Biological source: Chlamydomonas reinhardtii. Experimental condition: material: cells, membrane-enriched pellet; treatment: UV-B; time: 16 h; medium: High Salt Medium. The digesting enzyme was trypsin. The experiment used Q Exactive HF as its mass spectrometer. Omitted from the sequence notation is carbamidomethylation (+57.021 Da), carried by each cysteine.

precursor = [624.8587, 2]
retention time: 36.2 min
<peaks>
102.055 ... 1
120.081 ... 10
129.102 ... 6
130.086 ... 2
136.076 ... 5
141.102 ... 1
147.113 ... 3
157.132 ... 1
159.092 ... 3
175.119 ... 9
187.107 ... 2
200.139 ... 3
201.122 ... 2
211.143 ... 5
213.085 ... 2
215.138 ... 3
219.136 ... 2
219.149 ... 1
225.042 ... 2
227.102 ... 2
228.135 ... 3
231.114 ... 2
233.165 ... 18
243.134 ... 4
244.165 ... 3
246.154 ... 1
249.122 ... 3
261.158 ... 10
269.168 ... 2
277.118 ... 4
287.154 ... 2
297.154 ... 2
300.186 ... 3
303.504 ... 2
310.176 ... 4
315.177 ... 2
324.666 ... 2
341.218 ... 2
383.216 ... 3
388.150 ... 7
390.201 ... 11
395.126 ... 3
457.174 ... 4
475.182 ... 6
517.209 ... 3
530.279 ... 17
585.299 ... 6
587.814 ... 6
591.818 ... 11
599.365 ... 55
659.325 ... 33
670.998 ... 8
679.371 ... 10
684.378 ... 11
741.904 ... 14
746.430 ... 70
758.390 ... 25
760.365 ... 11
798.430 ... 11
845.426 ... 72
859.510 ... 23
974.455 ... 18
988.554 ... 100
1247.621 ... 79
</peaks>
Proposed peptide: FIEIFPAQKR
Conf.: near certain, 99%
Next best: nothing close
Precursor mass error: +0.2 ppm
Share of listed intensity explained: 43%
Bonds covered: 5 of 9
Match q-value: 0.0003
Species: Chlamydomonas reinhardtii
Order not shown by the fragments: F1-I2, P6-K9
Annotation:
mz,ion
988.554,y8
746.430,y6
599.365,y5
859.510,y7
233.165,a2
390.201,b3
120.081,immonium F
261.158,b2
175.119,y1
243.134,int IE
300.186,y5 2+
215.138,int IE-CO
297.154,int PAQ
102.055,immonium E